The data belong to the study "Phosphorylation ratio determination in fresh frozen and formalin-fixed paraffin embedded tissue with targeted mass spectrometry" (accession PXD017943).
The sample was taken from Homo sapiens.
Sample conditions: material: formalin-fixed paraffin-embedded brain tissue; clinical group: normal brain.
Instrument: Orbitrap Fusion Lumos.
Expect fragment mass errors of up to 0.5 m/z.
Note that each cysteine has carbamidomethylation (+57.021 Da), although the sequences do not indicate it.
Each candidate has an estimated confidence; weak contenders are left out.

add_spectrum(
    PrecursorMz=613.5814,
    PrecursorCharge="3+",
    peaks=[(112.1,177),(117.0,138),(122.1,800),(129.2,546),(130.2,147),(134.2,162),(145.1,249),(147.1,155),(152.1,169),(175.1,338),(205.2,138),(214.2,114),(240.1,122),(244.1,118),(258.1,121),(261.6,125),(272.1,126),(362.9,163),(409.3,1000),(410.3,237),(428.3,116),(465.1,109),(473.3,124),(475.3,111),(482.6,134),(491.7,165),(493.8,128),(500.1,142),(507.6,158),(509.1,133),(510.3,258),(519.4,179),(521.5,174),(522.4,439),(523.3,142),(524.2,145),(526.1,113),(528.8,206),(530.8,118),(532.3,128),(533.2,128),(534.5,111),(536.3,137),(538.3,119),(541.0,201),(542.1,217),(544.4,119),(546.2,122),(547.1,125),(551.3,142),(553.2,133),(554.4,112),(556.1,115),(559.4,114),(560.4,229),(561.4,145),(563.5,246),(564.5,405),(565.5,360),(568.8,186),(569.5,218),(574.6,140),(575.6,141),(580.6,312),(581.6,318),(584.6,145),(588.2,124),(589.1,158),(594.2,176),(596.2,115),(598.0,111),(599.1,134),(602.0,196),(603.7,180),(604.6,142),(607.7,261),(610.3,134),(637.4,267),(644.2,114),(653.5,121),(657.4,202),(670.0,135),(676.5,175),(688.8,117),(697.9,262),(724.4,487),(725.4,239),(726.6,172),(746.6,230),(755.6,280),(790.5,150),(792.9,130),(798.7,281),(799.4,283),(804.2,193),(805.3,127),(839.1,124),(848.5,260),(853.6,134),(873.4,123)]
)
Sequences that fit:
1. GSSDGRGSDS[+79.9663]ESDLPHR, probability 0.80
2. GSSDGRGS[+79.9663]DSESDLPHR, probability 0.20
The doubt is over which residue is modified.
Source protein: LIM and calponin homology domains-containing protein 1 (LIMCH1, Q9UPQ0); Location: 224-240; Observed mass: 1837.722 Da
Explained peaks, assuming the first:
409.3	y3
724.4	y6
522.4	y4
175.1	y1
580.6	p-98(3+)
637.4	y5
145.1	b2
725.4	y6 M+1
602.0	b12(2+)
523.3	y4 M+1
853.6	y7
493.8	b10(2+)